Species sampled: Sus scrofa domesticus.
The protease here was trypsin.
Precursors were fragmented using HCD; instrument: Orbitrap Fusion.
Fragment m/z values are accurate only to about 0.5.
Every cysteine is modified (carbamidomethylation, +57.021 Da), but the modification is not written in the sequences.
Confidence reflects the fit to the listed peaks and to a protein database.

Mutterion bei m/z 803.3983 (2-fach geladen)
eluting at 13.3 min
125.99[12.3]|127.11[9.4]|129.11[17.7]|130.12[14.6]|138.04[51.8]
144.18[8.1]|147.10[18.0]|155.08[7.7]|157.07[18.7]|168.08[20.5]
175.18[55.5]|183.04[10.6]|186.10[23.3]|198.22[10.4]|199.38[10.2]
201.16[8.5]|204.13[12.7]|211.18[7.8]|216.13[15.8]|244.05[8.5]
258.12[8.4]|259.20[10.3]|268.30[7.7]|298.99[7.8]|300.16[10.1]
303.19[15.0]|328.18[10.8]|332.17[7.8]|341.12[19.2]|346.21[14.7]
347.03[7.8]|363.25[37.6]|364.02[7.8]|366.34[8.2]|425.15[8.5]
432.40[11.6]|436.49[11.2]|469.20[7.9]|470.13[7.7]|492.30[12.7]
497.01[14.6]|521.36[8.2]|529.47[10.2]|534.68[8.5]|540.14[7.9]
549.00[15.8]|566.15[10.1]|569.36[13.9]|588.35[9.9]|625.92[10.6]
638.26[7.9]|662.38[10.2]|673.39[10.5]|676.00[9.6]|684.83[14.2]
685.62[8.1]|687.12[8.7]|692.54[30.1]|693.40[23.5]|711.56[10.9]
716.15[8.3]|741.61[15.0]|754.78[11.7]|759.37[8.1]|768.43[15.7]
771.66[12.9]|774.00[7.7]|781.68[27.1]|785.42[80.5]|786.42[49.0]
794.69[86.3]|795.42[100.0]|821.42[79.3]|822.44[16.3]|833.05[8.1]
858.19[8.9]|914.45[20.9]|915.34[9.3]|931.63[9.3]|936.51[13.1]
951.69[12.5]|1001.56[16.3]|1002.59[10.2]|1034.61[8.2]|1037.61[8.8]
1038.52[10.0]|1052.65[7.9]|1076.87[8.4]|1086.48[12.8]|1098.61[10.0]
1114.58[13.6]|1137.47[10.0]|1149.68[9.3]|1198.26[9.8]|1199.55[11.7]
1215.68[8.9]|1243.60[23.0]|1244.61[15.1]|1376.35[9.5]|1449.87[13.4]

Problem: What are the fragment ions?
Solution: 175.18 = y1; 363.25 = y3; 492.30 = y4; 692.54 = y6; 821.42 = y7; 936.51 = y8; 469.20 = y8(2+); 1037.61 = y9; 569.36 = b5; 785.42 = b7; 914.45 = b8; 1001.56 = b9; 1114.58 = b10; 1243.60 = b11; 259.20 = y2-NH3; 346.21 = y3-NH3; 588.35 = y5-NH3; 211.18 = b2-NH3; 768.43 = b7-NH3; 129.11 = a1; 1215.68 = a11; 794.69 = precursor-H2O(2+); 786.42 = b7 isotope; 822.44 = y7 isotope; 915.34 = b8 isotope; 1002.59 = b9 isotope; 1244.61 = b11 isotope

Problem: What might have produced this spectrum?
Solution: RANQVTDESLESTR
How sure: 99%

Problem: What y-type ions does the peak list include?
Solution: y1, y3, y4, y6, y7, y8 and y9.

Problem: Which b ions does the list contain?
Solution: b5, b7, b8, b9, b10 and b11.

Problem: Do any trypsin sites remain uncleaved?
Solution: The sequence shows 1: after R1.